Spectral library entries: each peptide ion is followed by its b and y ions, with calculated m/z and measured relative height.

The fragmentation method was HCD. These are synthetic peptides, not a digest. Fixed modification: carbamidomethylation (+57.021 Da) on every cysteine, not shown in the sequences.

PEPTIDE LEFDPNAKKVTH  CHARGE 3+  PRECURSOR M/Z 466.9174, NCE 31
156.077 35 [y1]
243.134 21 [b2]
257.124 6 [y2]
356.193 2 [y3]
399.235 3 [y7++]
447.761 100 [y8++]
484.288 4 [y4]
505.275 13 [y9++]
578.809 32 [y10++]
612.383 3 [y5]
643.330 16 [y11++]
683.420 4 [y6]
797.463 3 [y7]
894.516 9 [y8]

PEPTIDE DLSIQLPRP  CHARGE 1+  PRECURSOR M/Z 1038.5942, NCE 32
116.071 5 [y1]
229.118 6 [b2]
272.172 4 [y2]
316.150 12 [b3]
369.224 26 [y3]
429.234 12 [b4]
482.309 9 [y4]
557.293 16 [b5]
670.377 12 [b6]
923.567 100 [y8]

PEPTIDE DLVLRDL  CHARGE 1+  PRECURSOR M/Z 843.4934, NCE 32
229.118 37 [b2]
328.187 48 [b3]
403.230 7 [y3]
441.271 6 [b4]
516.314 6 [y4]
597.372 26 [b5]
615.382 33 [y5]
712.399 24 [b6]
728.466 100 [y6]

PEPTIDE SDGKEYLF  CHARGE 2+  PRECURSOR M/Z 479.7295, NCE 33
166.086 100 [y1]
203.066 16 [b2]
279.170 8 [y2]
388.183 6 [b4]
517.225 16 [b5]
680.289 39 [b6]
756.393 6 [y6]
793.373 14 [b7]

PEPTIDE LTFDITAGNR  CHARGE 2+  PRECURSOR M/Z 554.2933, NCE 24
175.119 2 [y1]
215.139 56 [b2]
289.162 2 [y2]
316.180 2 [y6++]
346.183 20 [y3]
362.207 2 [b3]
417.220 24 [y4]
447.227 27 [y8++]
477.234 28 [b4]
497.751 10 [y9++]
518.268 85 [y5]
590.318 11 [b5]
631.352 32 [y6]
691.366 3 [b6]
746.379 47 [y7]
762.403 2 [b7]
893.448 100 [y8]
994.495 17 [y9]

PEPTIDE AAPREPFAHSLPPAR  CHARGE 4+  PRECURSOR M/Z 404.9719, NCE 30
143.081 25 [b2]
175.119 15 [y1]
220.634 21 [y4++]
240.134 1 [b3]
246.156 4 [y2]
343.209 31 [y3]
389.222 8 [y7++]
396.235 1 [b4]
440.262 100 [y4]
489.251 5 [b9++]
492.269 31 [y13+++]
515.948 2 [y14+++]
532.767 5 [b10++]
553.346 21 [y5]
640.378 51 [y6]
769.399 7 [b7]
777.437 5 [y7]
840.436 5 [b8]
848.474 1 [y8]

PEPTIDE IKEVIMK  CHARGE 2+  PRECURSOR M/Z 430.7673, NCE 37
147.113 100 [y1]
242.186 13 [b2]
278.153 98 [y2]
371.229 16 [b3]
374.225 11 [y6++]
391.237 43 [y3]
470.297 34 [b4]
490.306 28 [y4]
619.348 62 [y5]
747.443 40 [y6]

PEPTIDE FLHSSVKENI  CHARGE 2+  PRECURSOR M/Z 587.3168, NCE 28
132.102 4 [y1]
246.145 6 [y2]
261.160 4 [b2]
375.187 1 [y3]
398.219 28 [b3]
457.241 100 [y8++]
464.748 4 [b8++]
485.251 5 [b4]
503.282 7 [y4]
513.783 10 [y9++]
521.769 11 [b9++]
572.283 2 [b5]
602.351 4 [y5]
671.351 6 [b6]
689.383 9 [y6]
776.415 30 [y7]
799.446 4 [b7]
913.474 16 [y8]
928.489 5 [b8]
1042.532 1 [b9]

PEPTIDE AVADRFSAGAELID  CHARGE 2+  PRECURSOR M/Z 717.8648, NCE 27
134.045 7 [y1]
171.113 10 [b2]
242.150 6 [b3]
247.129 37 [y2]
360.213 6 [y3]
473.741 16 [b10++]
538.262 73 [b11++]
594.804 33 [b12++]
651.346 7 [b13++]
660.346 3 [b6]
775.383 8 [y8]
818.416 10 [b8]
875.437 5 [b9]
946.474 22 [b10]
1075.517 100 [b11]
1188.601 89 [b12]
1264.617 6 [y12]

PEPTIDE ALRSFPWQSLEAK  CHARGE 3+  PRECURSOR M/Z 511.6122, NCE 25
147.113 3 [y1]
218.150 16 [y2]
288.169 5 [b5++]
336.695 98 [b6++]
338.187 7 [y6++]
341.230 1 [b3]
347.193 8 [y3]
428.262 1 [b4]
429.735 44 [b7++]
460.277 13 [y4]
479.753 36 [y8++]
493.764 25 [b8++]
537.280 6 [b9++]
547.309 100 [y5]
575.330 86 [b5]
658.343 34 [b11++]
672.383 4 [b6]
674.854 7 [y11++]
675.367 82 [y6]
693.862 8 [b12++]
858.462 33 [b7]
861.446 21 [y7]
958.499 4 [y8]
986.521 3 [b8]

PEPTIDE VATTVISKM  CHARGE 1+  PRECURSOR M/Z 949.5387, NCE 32
171.113 20 [b2]
272.160 31 [b3]
278.153 47 [y2]
365.185 78 [y3]
373.208 100 [b4]
472.277 85 [b5]
478.269 76 [y4]
577.338 18 [y5]
585.361 22 [b6]
800.488 18 [b8]

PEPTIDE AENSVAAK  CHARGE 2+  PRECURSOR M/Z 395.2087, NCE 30
147.113 53 [y1]
201.087 43 [b2]
218.150 26 [y2]
289.187 52 [y3]
315.130 2 [b3]
388.255 17 [y4]
475.287 25 [y5]
589.330 100 [y6]
718.373 18 [y7]

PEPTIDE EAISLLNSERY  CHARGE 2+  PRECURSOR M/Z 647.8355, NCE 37
182.081 5 [y1]
201.087 45 [b2]
314.171 6 [b3]
338.182 12 [y2]
391.196 3 [y6++]
401.203 5 [b4]
467.225 4 [y3]
554.257 15 [y4]
668.300 53 [y5]
781.384 67 [y6]
894.468 30 [y7]
981.500 100 [y8]
1094.584 18 [y9]
1165.621 4 [y10]